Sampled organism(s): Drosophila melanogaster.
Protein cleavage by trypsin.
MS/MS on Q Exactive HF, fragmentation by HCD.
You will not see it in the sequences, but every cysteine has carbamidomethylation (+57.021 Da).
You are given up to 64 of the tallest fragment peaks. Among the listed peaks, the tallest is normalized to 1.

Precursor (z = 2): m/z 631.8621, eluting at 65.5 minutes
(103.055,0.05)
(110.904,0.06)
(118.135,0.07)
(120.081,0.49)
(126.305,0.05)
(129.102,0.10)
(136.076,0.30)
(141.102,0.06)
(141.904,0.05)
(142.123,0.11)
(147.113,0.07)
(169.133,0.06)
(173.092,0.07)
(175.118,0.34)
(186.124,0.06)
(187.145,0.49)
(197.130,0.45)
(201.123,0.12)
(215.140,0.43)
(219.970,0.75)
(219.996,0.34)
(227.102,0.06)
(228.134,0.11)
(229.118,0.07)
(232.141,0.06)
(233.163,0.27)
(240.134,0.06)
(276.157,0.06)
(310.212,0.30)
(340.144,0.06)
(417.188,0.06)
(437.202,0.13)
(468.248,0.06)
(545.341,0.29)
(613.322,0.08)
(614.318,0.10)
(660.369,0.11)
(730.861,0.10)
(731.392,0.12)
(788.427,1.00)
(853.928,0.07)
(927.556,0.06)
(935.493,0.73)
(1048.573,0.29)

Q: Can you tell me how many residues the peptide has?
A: 12 residues long.

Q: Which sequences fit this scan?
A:
1) ITLFGADSIIGR: 99%

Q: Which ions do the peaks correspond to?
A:
mz,ion
788.427,y8+
935.493,y9+
187.145,a2+
120.081,imm(F)
197.130,b2-H2O+
215.140,b2+
175.118,y1+
310.212,b3-H2O+
1048.573,y10+
545.341,y5+
201.123,internal SI
660.369,y6+
232.141,y2+
468.248,y9++